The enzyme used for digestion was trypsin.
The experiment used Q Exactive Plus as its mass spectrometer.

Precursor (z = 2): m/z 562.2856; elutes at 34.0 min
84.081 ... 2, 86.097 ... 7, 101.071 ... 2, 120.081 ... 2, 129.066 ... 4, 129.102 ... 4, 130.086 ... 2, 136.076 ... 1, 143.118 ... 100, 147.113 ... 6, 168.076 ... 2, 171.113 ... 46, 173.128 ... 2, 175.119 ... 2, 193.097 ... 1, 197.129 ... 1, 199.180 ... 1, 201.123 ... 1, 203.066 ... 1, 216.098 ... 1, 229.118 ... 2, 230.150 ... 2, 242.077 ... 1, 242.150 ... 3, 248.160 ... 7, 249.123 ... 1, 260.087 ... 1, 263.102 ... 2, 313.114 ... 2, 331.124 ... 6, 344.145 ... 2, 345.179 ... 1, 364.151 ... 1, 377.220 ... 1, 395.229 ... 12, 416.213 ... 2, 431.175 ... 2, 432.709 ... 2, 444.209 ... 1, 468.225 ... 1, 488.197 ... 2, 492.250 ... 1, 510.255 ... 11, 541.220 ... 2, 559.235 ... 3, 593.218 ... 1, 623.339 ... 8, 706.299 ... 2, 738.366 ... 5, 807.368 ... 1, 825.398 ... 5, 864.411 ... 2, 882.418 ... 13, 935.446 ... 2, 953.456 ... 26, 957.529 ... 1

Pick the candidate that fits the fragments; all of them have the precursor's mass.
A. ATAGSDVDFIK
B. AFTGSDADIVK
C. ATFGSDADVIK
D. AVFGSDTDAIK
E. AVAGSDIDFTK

E; AVAGSDIDFTK.

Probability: 99%
Labelled peaks:
- 84.081: imm. K-17
- 86.097: imm. L/I
- 101.071: internal AG-28
- 120.081: imm. F
- 129.066: internal AG
- 129.102: y1-18
- 130.086: y1-17
- 143.118: a2
- 147.113: y1
- 171.113: b2
- 201.123: internal DI-28
- 203.066: internal SD
- 216.098: internal AGS
- 229.118: internal DI
- 230.150: y2-18
- 242.077: internal GSD-18
- 242.150: b3
- 248.160: y2
- 249.123: internal FT
- 260.087: internal GSD
- 263.102: internal DF
- 331.124: internal AGSD
- 344.145: internal DID
- 364.151: internal DFT
- 377.220: y3-18
- 395.229: y3
- 431.175: internal SDID
- 432.709: y8-18^2+
- 468.225: y9-18^2+
- 510.255: y4
- 623.339: y5
- 738.366: y6
- 825.398: y7
- 864.411: y8-18
- 882.418: y8
- 935.446: y9-18
- 953.456: y9